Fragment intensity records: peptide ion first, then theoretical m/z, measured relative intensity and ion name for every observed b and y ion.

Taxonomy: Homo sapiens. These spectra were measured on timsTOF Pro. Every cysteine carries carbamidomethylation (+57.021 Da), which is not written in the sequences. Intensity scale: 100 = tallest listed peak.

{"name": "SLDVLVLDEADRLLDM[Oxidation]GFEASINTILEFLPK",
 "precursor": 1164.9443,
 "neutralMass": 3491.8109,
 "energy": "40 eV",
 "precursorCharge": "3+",
 "peakList": [[244.17, 39.4, "y2"], [316.15, 56.2, "b3"], [357.25, 100.0, "y3"], [415.22, 27.1, "b4"], [504.32, 35.5, "y4"], [528.30, 7.1, "b5"], [627.37, 52.9, "b6"], [633.36, 76.1, "y5"], [720.39, 83.9, "b13^2"], [737.91, 65.2, "y13^2"], [740.46, 45.8, "b7"], [746.44, 42.6, "y6"], [834.45, 36.1, "b15^2"], [859.53, 65.2, "y7"], [907.96, 63.2, "b16^2"], [936.47, 45.8, "b17^2"], [960.58, 70.3, "y8"], [970.99, 30.3, "y17^2"], [984.52, 52.2, "b9"], [1010.01, 43.2, "b18^2"], [1055.56, 33.5, "b10"], [1074.53, 39.4, "b19^2"], [1074.62, 62.6, "y9"], [1110.05, 14.2, "b20^2"], [1153.56, 54.2, "b21^2"], [1187.70, 14.8, "y10"], [1267.13, 42.6, "b23^2"], [1274.74, 72.9, "y11"], [1319.68, 43.9, "y23^2"], [1377.19, 73.5, "y24^2"]]}

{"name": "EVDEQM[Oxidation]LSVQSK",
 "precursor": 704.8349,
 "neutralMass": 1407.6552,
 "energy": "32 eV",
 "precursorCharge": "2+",
 "peakList": [[362.20, 100.0, "y3"], [461.27, 63.6, "y4"], [548.30, 36.4, "y5"], [661.39, 37.9, "y6"], [748.28, 20.7, "b6"], [808.42, 58.6, "y7"], [936.48, 46.4, "y8"], [1180.55, 87.2, "y10"]]}

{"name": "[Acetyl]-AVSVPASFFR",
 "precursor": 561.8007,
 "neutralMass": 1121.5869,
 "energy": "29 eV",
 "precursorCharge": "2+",
 "peakList": [[300.16, 67.6, "b3"], [399.22, 38.5, "b4"], [496.28, 10.4, "b5"], [627.32, 10.1, "y5"], [724.38, 100.0, "y6"], [823.45, 24.0, "y7"], [1009.55, 22.3, "y9"]]}

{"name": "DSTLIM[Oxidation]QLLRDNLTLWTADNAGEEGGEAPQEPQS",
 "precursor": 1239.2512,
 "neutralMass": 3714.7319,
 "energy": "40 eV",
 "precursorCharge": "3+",
 "peakList": [[331.16, 48.4, "y3"], [460.20, 49.2, "y4"], [685.32, 87.3, "y6"], [756.35, 27.8, "y7"], [765.40, 75.4, "b13^2"], [942.42, 100.0, "y9"], [965.51, 64.3, "b16^2"], [999.44, 61.1, "y10"], [1109.06, 99.2, "b19^2"], [1693.30, 53.2, "b31^2"]]}

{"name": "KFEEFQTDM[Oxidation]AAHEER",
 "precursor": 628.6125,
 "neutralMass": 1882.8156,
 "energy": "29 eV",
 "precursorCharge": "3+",
 "peakList": [[276.17, 40.7, "b2"], [304.16, 40.7, "y2"], [321.15, 58.2, "y5^2"], [356.67, 45.8, "y6^2"], [405.21, 76.9, "b3"], [433.20, 63.8, "y3"], [455.72, 55.4, "b7^2"], [487.70, 60.4, "y8^2"], [513.23, 66.1, "b8^2"], [534.26, 58.7, "b4"], [538.23, 57.1, "y9^2"], [570.26, 100.0, "y4"], [586.75, 69.5, "b9^2"], [602.26, 85.3, "y10^2"], [622.27, 39.0, "b10^2"], [641.30, 44.1, "y5"], [675.79, 62.7, "y11^2"], [681.32, 67.2, "b5"], [712.34, 49.1, "y6"], [740.31, 50.3, "y12^2"], [804.83, 66.7, "y13^2"], [809.38, 53.7, "b6"], [878.37, 45.2, "y14^2"], [910.43, 28.2, "b7"], [974.40, 58.7, "y8"], [1025.46, 26.6, "b8"], [1075.45, 41.2, "y9"]]}

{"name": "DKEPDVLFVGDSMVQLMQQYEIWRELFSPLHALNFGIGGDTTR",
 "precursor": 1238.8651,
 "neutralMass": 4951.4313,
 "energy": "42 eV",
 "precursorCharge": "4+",
 "peakList": [[244.13, 100.0, "b2"], [373.17, 63.8, "b3"], [606.28, 48.0, "y6"], [684.32, 92.9, "b6"], [797.40, 7.9, "b7"], [887.44, 7.1, "b16^2"], [1532.73, 33.9, "b14"], [1575.77, 43.3, "b26^2"]]}

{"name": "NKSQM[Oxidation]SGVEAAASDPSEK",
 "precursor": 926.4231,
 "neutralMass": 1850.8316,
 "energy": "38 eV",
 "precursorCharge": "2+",
 "peakList": [[692.30, 46.2, "b6"], [749.32, 100.0, "b7"], [1103.52, 45.2, "y11"], [1160.54, 19.4, "y12"], [1277.58, 61.3, "b13"]]}

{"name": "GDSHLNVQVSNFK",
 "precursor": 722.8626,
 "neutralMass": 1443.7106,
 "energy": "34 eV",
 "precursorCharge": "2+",
 "peakList": [[397.15, 50.4, "b4"], [408.22, 16.2, "y3"], [495.26, 45.2, "y4"], [510.23, 39.9, "b5"], [594.32, 34.2, "y5"], [624.27, 30.7, "b6"], [722.38, 36.0, "y6"], [723.34, 100.0, "b7"], [851.40, 28.1, "b8"], [935.49, 30.3, "y8"], [950.47, 44.7, "b9"], [1048.58, 40.8, "y9"]]}

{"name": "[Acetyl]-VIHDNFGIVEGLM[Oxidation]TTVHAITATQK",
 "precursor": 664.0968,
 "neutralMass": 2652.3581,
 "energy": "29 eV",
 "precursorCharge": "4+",
 "peakList": [[435.25, 77.9, "y8^2"], [548.30, 45.2, "y5"], [585.83, 60.4, "y11^2"], [732.43, 24.9, "y7"], [843.41, 34.6, "b15^2"], [869.48, 100.0, "y8"], [1053.54, 30.0, "b19^2"], [1069.60, 4.6, "y10"]]}

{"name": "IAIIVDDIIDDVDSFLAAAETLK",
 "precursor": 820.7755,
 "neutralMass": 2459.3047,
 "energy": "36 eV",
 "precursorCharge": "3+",
 "peakList": [[298.21, 69.7, "b3"], [361.24, 27.3, "y3"], [411.30, 52.7, "b4"], [490.29, 47.9, "y4"], [510.36, 53.3, "b5"], [561.32, 55.2, "y5"], [625.39, 54.5, "b6"], [632.36, 31.5, "y6"], [703.40, 100.0, "y7"], [740.42, 46.7, "b7"], [816.48, 68.5, "y8"], [853.50, 13.3, "b8"], [963.55, 46.7, "y9"], [966.59, 32.7, "b9"], [1025.52, 38.8, "y19^2"], [1050.58, 48.5, "y10"], [1081.61, 34.5, "b10"], [1165.61, 30.9, "y11"], [1196.64, 50.3, "b11"]]}

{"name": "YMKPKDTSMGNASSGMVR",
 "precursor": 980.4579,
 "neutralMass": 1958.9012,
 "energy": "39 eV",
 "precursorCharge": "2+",
 "peakList": [[462.25, 41.1, "y4"], [864.43, 100.0, "b7"], [878.41, 45.2, "y9"], [1082.50, 33.5, "b9"], [1096.49, 35.5, "y11"]]}